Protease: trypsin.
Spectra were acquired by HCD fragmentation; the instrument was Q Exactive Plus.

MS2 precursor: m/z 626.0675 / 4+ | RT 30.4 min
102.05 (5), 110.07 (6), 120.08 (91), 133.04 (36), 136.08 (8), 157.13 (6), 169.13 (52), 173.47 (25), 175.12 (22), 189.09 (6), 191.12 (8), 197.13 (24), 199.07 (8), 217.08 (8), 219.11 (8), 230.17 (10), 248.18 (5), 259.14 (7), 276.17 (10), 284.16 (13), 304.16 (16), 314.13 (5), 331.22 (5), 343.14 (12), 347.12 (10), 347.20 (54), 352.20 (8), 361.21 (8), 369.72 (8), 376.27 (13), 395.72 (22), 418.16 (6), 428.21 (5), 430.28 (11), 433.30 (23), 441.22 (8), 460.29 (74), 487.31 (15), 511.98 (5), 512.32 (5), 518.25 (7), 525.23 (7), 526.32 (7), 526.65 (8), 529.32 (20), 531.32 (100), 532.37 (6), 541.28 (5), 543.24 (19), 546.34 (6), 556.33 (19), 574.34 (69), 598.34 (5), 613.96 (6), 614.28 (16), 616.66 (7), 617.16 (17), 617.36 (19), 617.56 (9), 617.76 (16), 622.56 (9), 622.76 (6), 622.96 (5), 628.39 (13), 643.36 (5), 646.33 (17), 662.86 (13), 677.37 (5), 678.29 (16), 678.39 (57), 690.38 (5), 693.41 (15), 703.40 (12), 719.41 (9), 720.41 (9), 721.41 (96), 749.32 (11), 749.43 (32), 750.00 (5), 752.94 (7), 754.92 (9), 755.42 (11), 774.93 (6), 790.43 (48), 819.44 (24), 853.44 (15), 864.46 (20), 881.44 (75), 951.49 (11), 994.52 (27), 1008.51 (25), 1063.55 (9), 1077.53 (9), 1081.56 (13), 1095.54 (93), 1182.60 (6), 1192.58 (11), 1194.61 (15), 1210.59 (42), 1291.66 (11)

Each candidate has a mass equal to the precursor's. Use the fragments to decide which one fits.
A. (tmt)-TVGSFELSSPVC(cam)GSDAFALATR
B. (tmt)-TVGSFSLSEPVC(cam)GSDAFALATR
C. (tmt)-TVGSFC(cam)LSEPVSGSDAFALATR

Candidate C, (tmt)-TVGSFC(cam)LSEPVSGSDAFALATR. The number of matched b and y ions is 15 for A, 15 for B and 23 for C.

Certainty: 99%
Peak assignments: 175.12 y1, 276.17 y2, 347.20 y3, 460.29 y4, 531.32 y5, 678.39 y6, 749.43 y7, 864.46 y8, 951.49 y9, 1008.51 y10, 1095.54 y11, 1194.61 y12, 1291.66 y13, 646.33 y13++, 331.22 b1, 430.28 b2, 487.31 b3, 574.34 b4, 721.41 b5, 881.44 b6, 994.52 b7, 1081.56 b8, 1210.59 b9, 259.14 y2-NH3, 1077.53 y11-H2O, 556.33 b4-H2O, 703.40 b5-H2O, 1063.55 b8-H2O, 1192.58 b9-H2O, 546.34 a4, 693.41 a5, 853.44 a6, 1182.60 a9, 169.13 int. PV-CO, 189.09 int. SE-CO, 191.12 int. AF-CO, 197.13 int. PV, 199.07 int. SE-H2O, 217.08 int. SE, 219.11 int. AF, 284.16 int. PVS, 314.13 int. SEP, 347.12 int. SGSD, 428.21 int. PVSGS, 543.24 int. PVSGSD, 102.05 imm. E, 120.08 imm. F, 133.04 imm. C(cam), 230.17 tag ion